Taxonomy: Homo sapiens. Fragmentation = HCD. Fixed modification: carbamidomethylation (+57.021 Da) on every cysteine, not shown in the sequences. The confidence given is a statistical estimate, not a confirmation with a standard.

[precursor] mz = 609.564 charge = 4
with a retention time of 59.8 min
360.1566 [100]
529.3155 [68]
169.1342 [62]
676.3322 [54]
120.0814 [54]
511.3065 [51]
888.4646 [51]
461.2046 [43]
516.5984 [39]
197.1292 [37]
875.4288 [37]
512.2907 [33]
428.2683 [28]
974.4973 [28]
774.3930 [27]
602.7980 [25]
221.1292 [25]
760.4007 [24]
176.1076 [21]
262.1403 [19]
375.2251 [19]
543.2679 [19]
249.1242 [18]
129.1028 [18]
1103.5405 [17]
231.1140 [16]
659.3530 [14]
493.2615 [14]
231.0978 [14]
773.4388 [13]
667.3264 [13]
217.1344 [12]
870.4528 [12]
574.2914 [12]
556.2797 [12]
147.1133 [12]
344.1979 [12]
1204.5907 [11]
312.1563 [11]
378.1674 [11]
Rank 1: KWLTPFDPVFTEVDTFHLDK
ID confidence: 99%
Molecular formula: C117H167N25O32 | Calculated monoisotopic mass: 2434.2209 Da | Bonds covered: 15 of 19 | Protein's organism: Homo sapiens | Neutral mass: 2434.227 Da
What each peak is: 120.0814 imm(F); 129.1028 y1-H2O; 147.1133 y1; 169.1342 PV-CO internal; 197.1292 PV internal; 221.1292 FT-CO internal; 231.0978 TE internal; 231.1140 FT-H2O internal; 249.1242 FT internal; 262.1403 y2; 312.1563 DPV internal; 344.1979 PVF internal; 360.1566 PFD internal; 375.2251 y3; 378.1674 FTE internal; 428.2683 b3; 461.2046 TPFD internal; 493.2615 b8(2+); 511.3065 b4-H2O; 516.5984 y13(3+); 529.3155 b4; 543.2679 y9-H2O(2+); 556.2797 PFDPV internal; 574.2914 PVFTE internal; 602.7980 y10(2+); 659.3530 y5; 667.3264 y11-H2O(2+); 676.3322 y11(2+); 760.4007 y6; 773.4388 b6; 774.3930 y13(2+); 870.4528 b7-H2O; 875.4288 y7; 888.4646 b7; 974.4973 y8; 1103.5405 y9; 1204.5907 y10